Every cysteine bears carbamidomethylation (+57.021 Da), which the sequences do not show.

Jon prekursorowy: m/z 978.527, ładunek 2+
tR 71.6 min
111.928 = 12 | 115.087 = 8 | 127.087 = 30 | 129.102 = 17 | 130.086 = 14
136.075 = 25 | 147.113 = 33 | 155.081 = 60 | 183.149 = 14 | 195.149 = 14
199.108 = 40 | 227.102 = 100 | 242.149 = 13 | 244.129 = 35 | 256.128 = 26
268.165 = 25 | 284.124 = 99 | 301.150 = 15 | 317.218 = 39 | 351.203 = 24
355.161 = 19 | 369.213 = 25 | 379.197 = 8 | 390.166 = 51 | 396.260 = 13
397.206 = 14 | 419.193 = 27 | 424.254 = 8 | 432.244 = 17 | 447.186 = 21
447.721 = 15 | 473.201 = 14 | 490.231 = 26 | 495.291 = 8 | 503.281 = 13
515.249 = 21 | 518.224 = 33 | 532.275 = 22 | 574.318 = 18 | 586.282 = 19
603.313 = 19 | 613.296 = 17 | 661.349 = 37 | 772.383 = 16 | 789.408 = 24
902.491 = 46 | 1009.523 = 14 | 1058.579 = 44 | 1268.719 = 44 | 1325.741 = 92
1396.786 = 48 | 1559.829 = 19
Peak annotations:
- y1 +K, 147.113
- y3 +GL, 317.218
- y4 +D, 432.244
- y5 +A, 503.281
- y6 +A, 574.318
- y7 +S, 661.349
- y8 +Q, 789.408
- y9 +L, 902.491
- y11 +GV, 1058.579
- y13 +PL, 1268.719
- y14 +G, 1325.741
- y15 +A, 1396.786
- y16 +Y, 1559.829
- b3 +IGP, 268.165
- b4 +E, 397.206
- y1-H2O, 129.102
- y1-NH3, 130.086
- y8-NH3, 772.383
- b4-H2O, 379.197
- b6-H2O, 613.296
- a4, 369.213
- int(GP-CO), 127.087
- int(GP), 155.081
- int(PE-CO), 199.108
- int(PE), 227.102
- int(LQ), 242.149
- int(GPE), 284.124
- int(PEY), 390.166
- int(GPEY), 447.186
- int(PEYAG), 518.224
- immonium Y, 136.075
Sequences that fit:
- IGPEYAGPLGVLQSAADGLK | confident, 99%
Mods: none
Elemental formula: C88H142N22O28
Calculated mass: 1955.0364 Da
Matched intensity: 74%
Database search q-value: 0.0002
Source protein: NAD(P)H-quinone oxidoreductase subunit 1 (ndhA, Q31NJ6)
Species: Synechococcus elongatus

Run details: The biological material was derived from Synechococcus elongatus PCC 7942 = FACHB-805. The study examines how thylakoid membranes and photosynthetic complexes are formed in the cyanobacterium Synechococcus elongatus PCC 7942. Thylakoid biogenesis was modulated by light: cultures were grown 14 days under growth light or high light, then the high-light culture was moved to low light for 5 days. Thylakoid membrane proteomes were compared across these stages by label-free quantification. Sample details: strain: PCC 7942; material: isolated thylakoid membranes; genotype: wild type; medium: BG11; treatment: growth light (40 µmol photons m-2 s-1); time: 14 days. The sample was digested using trypsin. The spectra were recorded on Q Exactive.